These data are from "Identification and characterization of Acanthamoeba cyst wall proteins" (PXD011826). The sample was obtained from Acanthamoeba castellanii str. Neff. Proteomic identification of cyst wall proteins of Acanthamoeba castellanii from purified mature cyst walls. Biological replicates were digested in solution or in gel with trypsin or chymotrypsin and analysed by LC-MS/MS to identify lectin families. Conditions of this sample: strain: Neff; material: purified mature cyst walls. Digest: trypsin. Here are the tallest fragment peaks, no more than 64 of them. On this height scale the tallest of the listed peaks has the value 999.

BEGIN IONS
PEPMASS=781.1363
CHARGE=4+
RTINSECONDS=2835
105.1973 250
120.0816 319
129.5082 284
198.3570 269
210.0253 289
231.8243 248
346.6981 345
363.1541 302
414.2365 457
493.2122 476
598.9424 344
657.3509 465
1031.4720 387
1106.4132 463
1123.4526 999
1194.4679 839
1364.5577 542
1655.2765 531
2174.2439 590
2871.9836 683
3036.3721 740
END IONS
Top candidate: STIVNAAVAAAVDAGVTFVVAAGNENTDAC(cam)SR
P(correct): 60%
Close rivals: none of these 40%
What each peak is: 493.2122 = y4+, 1123.4526 = y10+, 1194.4679 = y11+, 657.3509 = b7+, 1106.4132 = y10-NH3+, 120.0816 = imm(F)